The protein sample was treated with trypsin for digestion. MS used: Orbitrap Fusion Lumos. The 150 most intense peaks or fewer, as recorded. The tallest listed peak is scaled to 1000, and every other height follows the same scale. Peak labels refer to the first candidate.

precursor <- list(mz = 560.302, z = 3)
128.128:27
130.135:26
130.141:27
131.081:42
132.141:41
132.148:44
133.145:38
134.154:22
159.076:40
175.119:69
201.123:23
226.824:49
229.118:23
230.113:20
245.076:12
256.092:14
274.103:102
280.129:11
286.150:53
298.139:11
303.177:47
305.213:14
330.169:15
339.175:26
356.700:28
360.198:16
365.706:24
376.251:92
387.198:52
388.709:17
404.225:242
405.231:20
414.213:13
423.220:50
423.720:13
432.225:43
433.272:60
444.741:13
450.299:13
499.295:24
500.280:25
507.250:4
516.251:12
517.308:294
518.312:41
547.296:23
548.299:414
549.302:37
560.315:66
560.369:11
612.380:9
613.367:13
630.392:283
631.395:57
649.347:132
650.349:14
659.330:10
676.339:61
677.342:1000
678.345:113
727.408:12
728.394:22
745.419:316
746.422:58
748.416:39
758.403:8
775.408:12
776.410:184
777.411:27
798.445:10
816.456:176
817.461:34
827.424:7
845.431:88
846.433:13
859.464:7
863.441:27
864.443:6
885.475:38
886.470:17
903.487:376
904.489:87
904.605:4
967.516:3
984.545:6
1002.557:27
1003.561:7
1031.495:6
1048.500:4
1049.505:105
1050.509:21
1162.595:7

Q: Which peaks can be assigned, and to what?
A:
y_1 +R: 175.119
y_2 +Q: 303.177
y_3 +T: 404.225
y_4 +L: 517.308
y_5 +L: 630.392
y_6 +D: 745.419
y_7 +A: 816.456
y_8 +S: 903.487
y_9 +V: 1002.557
b_1 +(tmtpro)-A: 376.251
b_2 +G: 433.272
b_3 +D: 548.299
b_4 +E: 677.342
b_5 +V: 776.410
b_6 +S: 863.441
b_8 +AD: 1049.505
b_9 +L: 1162.595
y_2-NH3: 286.150
y_3-NH3: 387.198
y_4-H2O: 499.295
y_4-NH3: 500.280
y_5-H2O: 612.380
y_5-NH3: 613.367
y_6-H2O: 727.408
y_6-NH3: 728.394
y_7-H2O: 798.445
y_8-H2O: 885.475
y_9-H2O: 984.545
b_4-H2O: 659.330
b_5-H2O: 758.403
b_6-H2O: 845.431
b_8-H2O: 1031.495
a_4: 649.347
a_5: 748.416
internal SA-CO: 131.081
internal SA: 159.076
internal EV-CO: 201.123
internal EV: 229.118
internal TQ: 230.113
internal DE: 245.076
internal SAD-H2O: 256.092
internal SAD: 274.103
cleaved tag: 305.213
reporter ion: 128.128
reporter ion: 130.135
reporter ion: 130.141
reporter ion: 132.141
reporter ion: 132.148
reporter ion: 133.145
reporter ion: 134.154
y_3 isotope: 405.231
y_4 isotope: 518.312
b_3 isotope: 549.302
y_5 isotope: 631.395
a_4 isotope: 650.349
b_4 isotope: 678.345
y_6 isotope: 746.422
b_5 isotope: 777.411
y_7 isotope: 817.461
b_6-H2O isotope: 846.433
b_6 isotope: 864.443
y_8 isotope: 904.489
y_9 isotope: 1003.561
b_8 isotope: 1050.509

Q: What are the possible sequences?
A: (tmtpro)-AGDEVSADLLTQR
Confidence: near certain

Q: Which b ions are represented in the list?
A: b1, b2, b3, b4, b5, b6, b8 and b9.

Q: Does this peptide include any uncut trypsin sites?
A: Zero missed sites.

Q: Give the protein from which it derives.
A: Probable DNA-binding stress protein (Bd1236, Q6MNL2), residues 139 to 151.

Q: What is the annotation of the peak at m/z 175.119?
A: mz=175.119; ion=y_1; description=the last residue (R), charge 1+